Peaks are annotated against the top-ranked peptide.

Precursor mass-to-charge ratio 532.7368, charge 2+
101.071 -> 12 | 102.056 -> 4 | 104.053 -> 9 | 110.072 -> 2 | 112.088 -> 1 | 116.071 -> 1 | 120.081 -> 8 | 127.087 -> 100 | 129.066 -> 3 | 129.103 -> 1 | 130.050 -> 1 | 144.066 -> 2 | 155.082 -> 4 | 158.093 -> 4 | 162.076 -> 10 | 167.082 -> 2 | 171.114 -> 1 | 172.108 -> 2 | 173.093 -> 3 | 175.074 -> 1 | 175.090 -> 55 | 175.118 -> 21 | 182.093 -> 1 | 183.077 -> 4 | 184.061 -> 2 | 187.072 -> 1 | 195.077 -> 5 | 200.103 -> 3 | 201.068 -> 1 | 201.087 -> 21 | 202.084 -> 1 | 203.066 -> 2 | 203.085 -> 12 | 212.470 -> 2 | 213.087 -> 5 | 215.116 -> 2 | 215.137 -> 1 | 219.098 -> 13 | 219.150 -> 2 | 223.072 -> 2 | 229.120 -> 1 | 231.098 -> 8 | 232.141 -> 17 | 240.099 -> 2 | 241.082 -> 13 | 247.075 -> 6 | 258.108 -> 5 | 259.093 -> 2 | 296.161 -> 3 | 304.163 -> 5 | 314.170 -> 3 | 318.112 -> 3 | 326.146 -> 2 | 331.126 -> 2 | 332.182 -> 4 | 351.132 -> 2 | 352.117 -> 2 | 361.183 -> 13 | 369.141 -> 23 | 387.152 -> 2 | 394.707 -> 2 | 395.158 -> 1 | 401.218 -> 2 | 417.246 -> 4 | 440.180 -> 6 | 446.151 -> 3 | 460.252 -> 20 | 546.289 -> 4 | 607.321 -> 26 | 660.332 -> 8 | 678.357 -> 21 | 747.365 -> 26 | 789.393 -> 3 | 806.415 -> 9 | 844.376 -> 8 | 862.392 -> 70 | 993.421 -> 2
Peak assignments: none
Proposed peptide: unidentified
Measured neutral mass: 1063.459 Da

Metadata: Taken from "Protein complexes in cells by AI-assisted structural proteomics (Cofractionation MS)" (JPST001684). Organism of origin: Bacillus subtilis subsp. subtilis str. 168. Recorded for this sample: strain: 168. The peptides result from digestion with trypsin. The experiment used Q Exactive as its mass spectrometer.